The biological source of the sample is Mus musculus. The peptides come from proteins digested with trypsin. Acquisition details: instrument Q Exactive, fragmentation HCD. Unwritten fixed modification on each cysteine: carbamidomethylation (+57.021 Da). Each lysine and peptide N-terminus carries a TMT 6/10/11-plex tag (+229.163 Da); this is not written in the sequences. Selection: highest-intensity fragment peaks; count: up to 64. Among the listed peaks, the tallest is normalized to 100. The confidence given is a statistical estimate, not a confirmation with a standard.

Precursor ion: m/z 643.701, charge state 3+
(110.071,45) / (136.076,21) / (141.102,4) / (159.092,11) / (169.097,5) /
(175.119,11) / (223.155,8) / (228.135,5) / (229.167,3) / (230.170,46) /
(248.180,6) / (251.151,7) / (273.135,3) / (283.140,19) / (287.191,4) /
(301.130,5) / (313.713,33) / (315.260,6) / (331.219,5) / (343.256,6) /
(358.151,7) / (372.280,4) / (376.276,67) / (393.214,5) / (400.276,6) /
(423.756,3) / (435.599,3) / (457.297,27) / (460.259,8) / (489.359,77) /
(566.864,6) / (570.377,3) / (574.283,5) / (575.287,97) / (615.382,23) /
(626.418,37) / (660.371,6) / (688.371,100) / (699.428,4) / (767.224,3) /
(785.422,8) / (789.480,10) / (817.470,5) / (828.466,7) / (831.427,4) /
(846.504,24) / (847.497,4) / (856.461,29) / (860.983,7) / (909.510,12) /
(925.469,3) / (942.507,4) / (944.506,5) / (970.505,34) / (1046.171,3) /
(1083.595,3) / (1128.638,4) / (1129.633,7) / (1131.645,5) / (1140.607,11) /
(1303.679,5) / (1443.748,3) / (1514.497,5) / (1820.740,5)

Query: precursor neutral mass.
Subtract 1.00728 from the m/z and multiply the result by 3: 1928.081 Da.

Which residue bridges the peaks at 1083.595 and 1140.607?
Gap 57.012: glycine (G), residue mass 57.021.

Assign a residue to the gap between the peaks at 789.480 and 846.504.
The match is glycine (G): gap 57.024, residue mass 57.021.

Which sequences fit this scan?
{"TEDLPANLGYHLK": "confident"}

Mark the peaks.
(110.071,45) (immonium H) / (136.076,21) (immonium Y) / (141.102,4) (internal-PA-CO) / (159.092,11) (?) / (169.097,5) (internal-PA) /
(175.119,11) (?) / (223.155,8) (internal-HL-CO) / (228.135,5) (internal-NL) / (229.167,3) (?) / (230.170,46) (cleaved tag) /
(248.180,6) (?) / (251.151,7) (internal-HL) / (273.135,3) (internal-YH-CO) / (283.140,19) (internal-PAN) / (287.191,4) (?) /
(301.130,5) (internal-YH) / (313.713,33) (y3²⁺) / (315.260,6) (?) / (331.219,5) (b1) / (343.256,6) (?) /
(358.151,7) (internal-GYH) / (372.280,4) (?) / (376.276,67) (y1) / (393.214,5) (?) / (400.276,6) (?) /
(423.756,3) (y5²⁺) / (435.599,3) (?) / (457.297,27) (?) / (460.259,8) (b2) / (489.359,77) (y2) /
(566.864,6) (?) / (570.377,3) (?) / (574.283,5) (?) / (575.287,97) (b3) / (615.382,23) (?) /
(626.418,37) (y3) / (660.371,6) (a4) / (688.371,100) (b4) / (699.428,4) (?) / (767.224,3) (?) /
(785.422,8) (b5) / (789.480,10) (y4) / (817.470,5) (?) / (828.466,7) (a6) / (831.427,4) (?) /
(846.504,24) (y5) / (847.497,4) (y5 isotope) / (856.461,29) (b6) / (860.983,7) (?) / (909.510,12) (?) /
(925.469,3) (?) / (942.507,4) (a7) / (944.506,5) (?) / (970.505,34) (b7) / (1046.171,3) (?) /
(1083.595,3) (b8) / (1128.638,4) (?) / (1129.633,7) (?) / (1131.645,5) (?) / (1140.607,11) (b9) /
(1303.679,5) (b10) / (1443.748,3) (?) / (1514.497,5) (?) / (1820.740,5) (?)

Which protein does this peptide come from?
AMP deaminase 1 (Ampd1, Q3V1D3), residues 195 to 207.

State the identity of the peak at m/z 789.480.
What appears at m/z 789.480 is y4, namely the last 4 residues (YHLK), charge 1+.

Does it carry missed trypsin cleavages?
No missed cleavages.